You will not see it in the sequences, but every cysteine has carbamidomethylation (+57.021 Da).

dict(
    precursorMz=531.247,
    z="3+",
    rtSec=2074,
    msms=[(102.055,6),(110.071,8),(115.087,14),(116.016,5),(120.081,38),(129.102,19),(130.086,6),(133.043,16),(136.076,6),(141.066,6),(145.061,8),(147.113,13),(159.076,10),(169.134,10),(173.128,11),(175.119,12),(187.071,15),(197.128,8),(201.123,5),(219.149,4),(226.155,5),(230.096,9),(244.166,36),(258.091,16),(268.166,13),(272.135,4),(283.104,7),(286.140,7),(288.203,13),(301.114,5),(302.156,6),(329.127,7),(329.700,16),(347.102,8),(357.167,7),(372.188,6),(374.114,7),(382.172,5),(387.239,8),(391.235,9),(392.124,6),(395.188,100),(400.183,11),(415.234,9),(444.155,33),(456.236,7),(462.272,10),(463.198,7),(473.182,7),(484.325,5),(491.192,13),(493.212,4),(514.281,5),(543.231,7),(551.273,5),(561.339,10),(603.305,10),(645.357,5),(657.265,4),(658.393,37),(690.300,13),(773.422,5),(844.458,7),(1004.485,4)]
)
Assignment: SGSCVPCADPVAFPK
Posterior probability: 0.99
Competing matches: none close
PTMs: only the fixed ones
Molecular formula: C68H106N18O22S2
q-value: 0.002
Order not fixed by the main ion series: S1-G2, S3-C4
Explained peaks: 120.081 = imm(F) | 658.393 = y6 | 244.166 = y2 | 444.155 = PCAD internal | 129.102 = y1-18 | 329.700 = y6^2 | 133.043 = imm(C(cam)) | 491.192 = b5 | 147.113 = y1 | 268.166 = PVA internal | 462.272 = y4 | 561.339 = y5 | 391.235 = y3 | 415.234 = PVAF internal | 347.102 = CAD internal | 145.061 = b2 | 463.198 = a5 | 844.458 = y8 | 329.127 = PCA internal | 374.114 = b4-18 | 473.182 = b5-18 | 392.124 = b4 | 130.086 = y1-17 | 226.155 = y2-18 | 773.422 = y7 | 551.273 = y10^2 | 1004.485 = y9

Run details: Derived from Mus musculus. The sample: material: blood plasma. The protein sample was treated with trypsin for digestion. The technique used to fragment the peptides was HCD.